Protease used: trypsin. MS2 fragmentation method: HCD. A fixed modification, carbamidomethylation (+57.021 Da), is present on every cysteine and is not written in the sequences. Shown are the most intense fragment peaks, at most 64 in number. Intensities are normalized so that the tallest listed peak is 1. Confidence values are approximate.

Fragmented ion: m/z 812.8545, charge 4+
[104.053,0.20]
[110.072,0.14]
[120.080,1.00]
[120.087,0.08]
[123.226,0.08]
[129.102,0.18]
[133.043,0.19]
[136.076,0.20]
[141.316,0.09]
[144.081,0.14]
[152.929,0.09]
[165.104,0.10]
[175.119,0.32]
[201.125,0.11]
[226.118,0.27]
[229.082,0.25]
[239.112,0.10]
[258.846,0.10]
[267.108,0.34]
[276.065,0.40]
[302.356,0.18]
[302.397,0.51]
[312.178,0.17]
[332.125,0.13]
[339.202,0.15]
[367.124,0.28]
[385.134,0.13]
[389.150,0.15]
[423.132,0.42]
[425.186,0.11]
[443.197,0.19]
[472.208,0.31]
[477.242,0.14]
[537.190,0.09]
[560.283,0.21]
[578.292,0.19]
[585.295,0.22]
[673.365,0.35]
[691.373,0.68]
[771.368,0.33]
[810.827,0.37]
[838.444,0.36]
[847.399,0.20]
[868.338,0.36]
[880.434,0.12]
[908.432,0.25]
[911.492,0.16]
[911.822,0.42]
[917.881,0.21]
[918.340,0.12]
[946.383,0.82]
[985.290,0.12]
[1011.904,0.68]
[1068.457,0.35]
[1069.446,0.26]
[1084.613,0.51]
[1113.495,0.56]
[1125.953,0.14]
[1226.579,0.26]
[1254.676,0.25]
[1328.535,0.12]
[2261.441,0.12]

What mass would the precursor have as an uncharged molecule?
A neutral mass of 3247.389 Da follows from (m/z − 1.00728) × 4.

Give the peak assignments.
175.119 y1 +R, 312.178 y2 +H, 472.208 y3 +C, 585.295 y4 +L, 771.368 y5 +W, 908.432 y6 +H, 1068.457 y7 +C, 1328.535 y9 +EM, 810.827 y11^2+ +YE, 868.338 y12^2+ +D, 917.881 y13^2+ +V, 946.383 y14^2+ +G, 1011.904 y15^2+ +M, 1125.953 y17^2+ +DL, 267.108 b2 +HE, 477.242 b4 +PL, 578.292 b5 +T, 691.373 b6 +I, 838.444 b7 +F, 1113.495 b9 +CD, 1226.579 b10 +L, 560.283 b5-H2O, 673.365 b6-H2O, 239.112 a2, 276.065 internal CD, 389.150 internal CDL, 423.132 internal FCD, 104.053 imm M, 110.072 imm H, 120.080 imm F, 133.043 imm C(cam), 136.076 imm Y, 1069.446 y7 isotope

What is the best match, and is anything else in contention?
- HEPLTIFCDLMGVDYEEMCHWLCHR | 0.99